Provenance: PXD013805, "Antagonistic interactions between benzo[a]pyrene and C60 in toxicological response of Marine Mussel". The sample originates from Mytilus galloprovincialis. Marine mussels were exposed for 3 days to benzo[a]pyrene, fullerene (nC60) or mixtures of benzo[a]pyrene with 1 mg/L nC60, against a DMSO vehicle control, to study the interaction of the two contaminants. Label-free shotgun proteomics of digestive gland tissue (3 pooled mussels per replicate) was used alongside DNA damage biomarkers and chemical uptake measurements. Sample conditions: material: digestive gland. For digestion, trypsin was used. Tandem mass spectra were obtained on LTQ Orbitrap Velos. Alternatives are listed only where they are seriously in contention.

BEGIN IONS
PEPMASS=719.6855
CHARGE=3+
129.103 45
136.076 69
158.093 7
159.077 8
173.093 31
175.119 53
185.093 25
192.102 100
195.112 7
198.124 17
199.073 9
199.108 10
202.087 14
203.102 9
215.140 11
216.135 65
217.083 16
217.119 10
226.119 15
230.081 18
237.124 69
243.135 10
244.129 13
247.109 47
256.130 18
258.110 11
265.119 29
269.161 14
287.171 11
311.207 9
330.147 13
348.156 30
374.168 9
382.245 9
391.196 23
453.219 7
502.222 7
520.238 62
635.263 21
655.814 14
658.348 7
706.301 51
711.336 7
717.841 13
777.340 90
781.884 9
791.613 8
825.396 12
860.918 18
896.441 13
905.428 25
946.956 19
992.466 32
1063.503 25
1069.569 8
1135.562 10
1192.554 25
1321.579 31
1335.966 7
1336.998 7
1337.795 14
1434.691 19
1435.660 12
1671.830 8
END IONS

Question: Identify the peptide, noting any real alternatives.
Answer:
* YTTAASKLEEASKAADESER | near certain

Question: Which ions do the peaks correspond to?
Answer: 136.076 imm(Y), 158.093 y(1)-NH3, 159.077 AS internal, 173.093 TA internal, 175.119 y(1), 185.093 TT-H2O internal, 198.124 SK-H2O internal, 199.073 ES-H2O internal, 203.102 TT internal, 215.140 LE-CO internal, 216.135 SK internal, 217.083 ES internal, 226.119 TAA-H2O internal, 237.124 a(2), 243.135 LE internal, 244.129 TAA internal, 247.109 b(2)-H2O, 258.110 AAD internal, 265.119 b(2), 269.161 ASK-H2O internal, 287.171 ASK internal, 348.156 b(3)-H2O, 374.168 y(3)-NH3, 391.196 y(3), 453.219 y(8) 2+, 502.222 y(4)-H2O, 520.238 y(4), 635.263 y(5), 706.301 y(6), 717.841 y(13) 2+, 777.340 y(7), 781.884 y(14) 2+, 825.396 y(15) 2+, 860.918 y(16) 2+, 896.441 y(17) 2+, 905.428 y(8), 946.956 y(18) 2+, 992.466 y(9), 1063.503 y(10), 1192.554 y(11), 1321.579 y(12), 1434.691 y(13)